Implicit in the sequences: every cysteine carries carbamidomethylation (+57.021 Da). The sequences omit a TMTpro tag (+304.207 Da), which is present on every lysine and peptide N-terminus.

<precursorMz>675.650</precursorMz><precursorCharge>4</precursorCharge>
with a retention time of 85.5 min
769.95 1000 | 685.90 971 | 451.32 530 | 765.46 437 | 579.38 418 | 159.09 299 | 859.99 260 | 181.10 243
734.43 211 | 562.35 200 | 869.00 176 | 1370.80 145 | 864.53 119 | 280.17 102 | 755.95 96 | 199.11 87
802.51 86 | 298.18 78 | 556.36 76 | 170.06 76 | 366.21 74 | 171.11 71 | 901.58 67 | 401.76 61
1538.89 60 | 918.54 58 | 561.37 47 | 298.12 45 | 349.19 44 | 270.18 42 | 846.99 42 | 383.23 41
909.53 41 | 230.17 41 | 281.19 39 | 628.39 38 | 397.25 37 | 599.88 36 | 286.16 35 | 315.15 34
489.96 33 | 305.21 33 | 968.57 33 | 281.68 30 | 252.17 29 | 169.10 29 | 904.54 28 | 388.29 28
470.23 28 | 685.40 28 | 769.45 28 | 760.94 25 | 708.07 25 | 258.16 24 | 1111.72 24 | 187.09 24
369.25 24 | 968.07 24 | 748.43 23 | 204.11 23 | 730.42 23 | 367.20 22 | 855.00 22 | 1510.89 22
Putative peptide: LRLDVPISGDPAPTVVWQK (near certain)
Explained intensity: 89% | Backbone bonds with an ion: 13 of 18 | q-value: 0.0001 | Species: Mus musculus | Precursor neutral mass: 2698.571 Da
Peak labels:
- y1, 451.32
- y2, 579.38
- y3, 765.46
- y3++, 383.23
- y4, 864.53
- b4, 802.51
- b4++, 401.76
- b5, 901.58
- b7, 1111.72
- b7++, 556.36
- b8++, 599.88
- b9++, 628.39
- b10, 1370.80
- b10++, 685.90
- b11++, 734.43
- b12, 1538.89
- b12++, 769.95
- b14++, 869.00
- b15++, 918.54
- b16++, 968.07
- y2-H2O, 561.37
- y2-NH3, 562.35
- y2-NH3++, 281.68
- y3-NH3, 748.43
- b12-H2O++, 760.94
- b14-H2O++, 859.99
- b15-H2O++, 909.53
- a12, 1510.89
- int. PA, 169.10
- int. PT-CO, 171.11
- int. PT-H2O, 181.10
- int. PT, 199.11
- int. VW-CO, 258.16
- int. PIS-H2O, 280.17
- int. VW, 286.16
- int. PIS, 298.18
- int. WQ, 315.15
- int. PAPT, 367.20
- int. VPIS, 397.25
- int. PISGD, 470.23
- immonium W, 159.09
- tag ion, 305.21
- b16++ M+1, 968.57

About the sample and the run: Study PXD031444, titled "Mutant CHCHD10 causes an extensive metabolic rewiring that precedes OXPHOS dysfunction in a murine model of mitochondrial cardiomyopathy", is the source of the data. Source species: Mus musculus. The sample: material: heart. The proteins had been digested by trypsin. Measured on Orbitrap Fusion Lumos (HCD).